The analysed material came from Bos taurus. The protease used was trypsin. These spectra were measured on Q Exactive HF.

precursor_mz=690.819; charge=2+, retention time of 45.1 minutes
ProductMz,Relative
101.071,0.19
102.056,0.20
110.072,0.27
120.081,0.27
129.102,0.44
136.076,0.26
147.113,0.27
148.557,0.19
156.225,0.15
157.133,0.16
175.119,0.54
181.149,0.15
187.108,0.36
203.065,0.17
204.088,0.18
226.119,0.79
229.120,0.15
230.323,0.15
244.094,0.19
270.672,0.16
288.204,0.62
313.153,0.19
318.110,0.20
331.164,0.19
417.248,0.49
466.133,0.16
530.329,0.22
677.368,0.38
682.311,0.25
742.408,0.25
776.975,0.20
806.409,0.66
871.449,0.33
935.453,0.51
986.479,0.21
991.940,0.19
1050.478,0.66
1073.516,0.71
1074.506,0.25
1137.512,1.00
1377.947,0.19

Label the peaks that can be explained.
175.119 y1, 288.204 y2, 417.248 y3, 530.329 y4, 677.368 y5, 806.409 y6, 935.453 y7, 1050.478 y8, 1137.512 y9, 331.164 b4, 742.408 y6-64, 871.449 y7-64, 986.479 y8-64, 1073.516 y9-64, 226.119 b3-18, 313.153 b4-18, 682.311 parent-17^2, 187.108 int(SV), 203.065 int(SD), 102.056 immonium E

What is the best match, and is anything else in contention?
GSVSDEEM(+15.99)LELR
Match probability: 0.99

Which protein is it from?
Lymphocyte cytosolic protein 1 (LCP1, A0A3Q1LSN0), residues 4 to 15.

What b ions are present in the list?
b4.

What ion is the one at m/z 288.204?
m/z 288.204 is y2: the last 2 residues (LR), charge 1+.

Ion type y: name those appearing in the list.
y1, y2, y3, y4, y5, y6, y7, y8 and y9.